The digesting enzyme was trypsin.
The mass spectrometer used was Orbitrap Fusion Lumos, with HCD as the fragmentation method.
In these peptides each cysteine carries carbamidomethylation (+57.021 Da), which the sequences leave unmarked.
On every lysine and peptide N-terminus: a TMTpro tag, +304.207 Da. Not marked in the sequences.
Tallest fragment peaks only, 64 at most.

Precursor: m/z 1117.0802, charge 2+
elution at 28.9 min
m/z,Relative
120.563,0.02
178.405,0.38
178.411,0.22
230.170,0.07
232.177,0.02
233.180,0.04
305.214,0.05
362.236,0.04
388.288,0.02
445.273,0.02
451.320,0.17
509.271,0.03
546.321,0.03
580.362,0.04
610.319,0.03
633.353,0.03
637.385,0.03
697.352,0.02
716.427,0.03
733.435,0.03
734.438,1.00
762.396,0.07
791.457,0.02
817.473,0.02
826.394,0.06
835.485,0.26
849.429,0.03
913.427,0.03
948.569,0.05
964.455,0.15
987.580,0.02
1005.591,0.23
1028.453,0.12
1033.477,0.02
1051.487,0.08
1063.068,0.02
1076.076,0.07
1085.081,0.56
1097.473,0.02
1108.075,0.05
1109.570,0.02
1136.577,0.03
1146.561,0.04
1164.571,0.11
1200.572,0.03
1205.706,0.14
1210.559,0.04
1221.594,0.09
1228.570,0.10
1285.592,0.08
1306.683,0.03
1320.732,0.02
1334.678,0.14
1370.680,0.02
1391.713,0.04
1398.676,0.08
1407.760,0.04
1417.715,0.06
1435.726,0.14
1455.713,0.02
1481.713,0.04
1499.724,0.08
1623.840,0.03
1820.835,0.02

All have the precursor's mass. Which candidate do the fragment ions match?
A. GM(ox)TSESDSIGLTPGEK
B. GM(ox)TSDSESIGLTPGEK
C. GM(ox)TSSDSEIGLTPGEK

The answer is GM(ox)TSESDSIGLTPGEK, option A.

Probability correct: 99%
Fragment ions: 451.320 is y1, 580.362 is y2, 637.385 is y3, 734.438 is y4, 835.485 is y5, 948.569 is y6, 1005.591 is y7, 1205.706 is y9, 1320.732 is y10, 1407.760 is y11, 1623.840 is y13, 362.236 is b1, 509.271 is b2, 610.319 is b3, 697.352 is b4, 826.394 is b5, 913.427 is b6, 1028.453 is b7, 1228.570 is b9, 1285.592 is b10, 1398.676 is b11, 1499.724 is b12, 716.427 is y4-H2O, 817.473 is y5-H2O, 987.580 is y7-H2O, 445.273 is b2-CH4SO, 546.321 is b3-CH4SO, 633.353 is b4-CH4SO, 762.396 is b5-CH4SO, 849.429 is b6-CH4SO, 964.455 is b7-CH4SO, 1051.487 is b8-CH4SO, 1097.473 is b8-H2O, 1164.571 is b9-CH4SO, 1210.559 is b9-H2O, 1221.594 is b10-CH4SO, 1334.678 is b11-CH4SO, 1435.726 is b12-CH4SO, 1481.713 is b12-H2O, 1200.572 is a9, 1370.680 is a11, 1085.081 is prec-CH4SO(2+), 1108.075 is prec-H2O(2+), 305.214 is tag ion